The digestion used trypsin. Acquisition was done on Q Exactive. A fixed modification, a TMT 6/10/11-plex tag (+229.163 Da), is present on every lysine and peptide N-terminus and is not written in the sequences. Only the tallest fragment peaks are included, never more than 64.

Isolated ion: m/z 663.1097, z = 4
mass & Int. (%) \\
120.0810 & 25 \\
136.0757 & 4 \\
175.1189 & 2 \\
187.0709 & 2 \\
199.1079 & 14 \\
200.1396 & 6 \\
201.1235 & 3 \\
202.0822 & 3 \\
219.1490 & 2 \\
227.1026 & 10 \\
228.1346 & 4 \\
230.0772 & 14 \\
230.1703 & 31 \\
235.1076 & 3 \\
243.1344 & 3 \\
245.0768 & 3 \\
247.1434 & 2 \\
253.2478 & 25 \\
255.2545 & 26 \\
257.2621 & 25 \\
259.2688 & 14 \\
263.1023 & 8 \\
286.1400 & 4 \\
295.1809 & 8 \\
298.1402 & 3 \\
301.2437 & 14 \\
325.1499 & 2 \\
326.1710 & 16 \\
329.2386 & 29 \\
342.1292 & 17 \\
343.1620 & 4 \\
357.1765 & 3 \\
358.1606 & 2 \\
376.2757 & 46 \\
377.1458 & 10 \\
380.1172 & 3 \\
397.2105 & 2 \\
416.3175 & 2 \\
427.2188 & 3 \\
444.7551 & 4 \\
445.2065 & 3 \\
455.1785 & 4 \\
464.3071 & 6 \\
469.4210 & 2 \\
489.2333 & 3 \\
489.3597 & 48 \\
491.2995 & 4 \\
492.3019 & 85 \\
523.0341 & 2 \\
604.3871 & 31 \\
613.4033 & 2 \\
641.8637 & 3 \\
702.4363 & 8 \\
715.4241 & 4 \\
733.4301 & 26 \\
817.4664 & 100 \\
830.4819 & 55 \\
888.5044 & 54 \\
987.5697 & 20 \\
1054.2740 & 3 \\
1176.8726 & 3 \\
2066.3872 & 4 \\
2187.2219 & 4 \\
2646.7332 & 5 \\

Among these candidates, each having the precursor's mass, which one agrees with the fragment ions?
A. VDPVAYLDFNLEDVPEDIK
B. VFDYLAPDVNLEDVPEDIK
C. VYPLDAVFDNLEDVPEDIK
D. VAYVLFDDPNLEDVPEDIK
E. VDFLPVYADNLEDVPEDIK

Pick C, VYPLDAVFDNLEDVPEDIK. Count the b and y ions that match: 7 for A, 6 for B, 11 for C, 6 for D and 6 for E.

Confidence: 0.99
Assignments: y1 376.2757, y2 489.3597, y3 604.3871, y4 733.4301, y5 830.4819, b1 329.2386, b2 492.3019, b4 702.4363, b5 817.4664, b6 888.5044, b7 987.5697, y4-H2O 715.4241, a1 301.2437, a2 464.3071, int. DA 187.0709, int. PE-CO 199.1079, int. NL-CO 200.1396, int. DN-CO 202.0822, int. VF-CO 219.1490, int. PE 227.1026, int. NL 228.1346, int. DN 230.0772, int. FD-CO 235.1076, int. LE 243.1344, int. ED 245.0768, int. VF 247.1434, int. FD 263.1023, int. DAV 286.1400, int. PLD 326.1710, int. PED 342.1292, int. DNL 343.1620, int. NLE 357.1765, int. LED 358.1606, int. FDN 377.1458, int. PLDA 397.2105, int. YPLD 489.2333, immonium F 120.0810, immonium Y 136.0757, tag ion 230.1703